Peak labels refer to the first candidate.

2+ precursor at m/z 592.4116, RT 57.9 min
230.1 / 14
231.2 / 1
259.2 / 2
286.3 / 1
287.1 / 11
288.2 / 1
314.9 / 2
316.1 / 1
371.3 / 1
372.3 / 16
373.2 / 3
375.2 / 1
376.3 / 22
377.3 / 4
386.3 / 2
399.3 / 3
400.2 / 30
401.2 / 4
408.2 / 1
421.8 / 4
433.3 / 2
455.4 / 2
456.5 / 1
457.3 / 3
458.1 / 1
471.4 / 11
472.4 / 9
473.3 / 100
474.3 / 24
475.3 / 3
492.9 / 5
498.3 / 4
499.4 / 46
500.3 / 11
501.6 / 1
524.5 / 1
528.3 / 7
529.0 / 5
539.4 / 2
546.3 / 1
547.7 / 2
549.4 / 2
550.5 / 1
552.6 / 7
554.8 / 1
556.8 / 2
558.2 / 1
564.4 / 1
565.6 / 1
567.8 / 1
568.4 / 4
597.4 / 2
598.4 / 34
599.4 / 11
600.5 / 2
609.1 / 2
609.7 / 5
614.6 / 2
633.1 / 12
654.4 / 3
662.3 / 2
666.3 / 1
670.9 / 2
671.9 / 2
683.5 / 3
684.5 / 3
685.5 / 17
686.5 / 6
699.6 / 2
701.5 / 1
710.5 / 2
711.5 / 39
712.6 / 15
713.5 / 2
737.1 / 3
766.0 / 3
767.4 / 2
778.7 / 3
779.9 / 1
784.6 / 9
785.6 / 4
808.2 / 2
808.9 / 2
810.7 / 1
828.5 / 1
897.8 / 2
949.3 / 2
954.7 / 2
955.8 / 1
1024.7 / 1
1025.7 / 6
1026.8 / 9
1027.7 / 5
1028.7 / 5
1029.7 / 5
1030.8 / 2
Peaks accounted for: y(1) (376.3); y(2) (473.3); y(4) (685.5); y(5) (784.6); b(1) (287.1); b(2) (400.2); b(3) (499.4); b(4) (598.4); b(5) (711.5); y(3)-18 (568.4); a(2) (372.3); a(3) (471.4); a(5) (683.5); y(1) isotope (377.3); b(2) isotope (401.2); y(2) isotope (474.3); b(3) isotope (500.3); b(4) isotope (599.4); y(4) isotope (686.5); b(5) isotope (712.6); y(5) isotope (785.6)
Top candidate: [+229.1629]-GLVVIPK[+229.1629]
Match probability: 0.98
Close rivals: none close
Modifications: a TMT 6/10/11-plex tag on the N-terminus and a TMT 6/10/11-plex tag on K7
Chemical formula: C51[13C]8H104N10[15N]2O12
Bond coverage: 6 of 6
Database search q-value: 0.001
Taxon: Pelagomonas calceolata
Stretches of unproven order: none

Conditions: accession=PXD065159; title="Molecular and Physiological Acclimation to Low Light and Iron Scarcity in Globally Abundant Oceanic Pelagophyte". Organism(s): Pelagomonas calceolata. Experimental condition: strain: CCMP1756; material: cells; medium: Aquil synthetic seawater; mixed conditions: iron replete, deplete and resupply at high and low light, day and night, plus pooled reference; fraction: 10. Peptides were generated by digestion with trypsin. Fragmentation was carried out by CID, with LTQ Orbitrap Velos as the instrument. Low-resolution MS/MS; allow 0.5 m/z on fragment masses.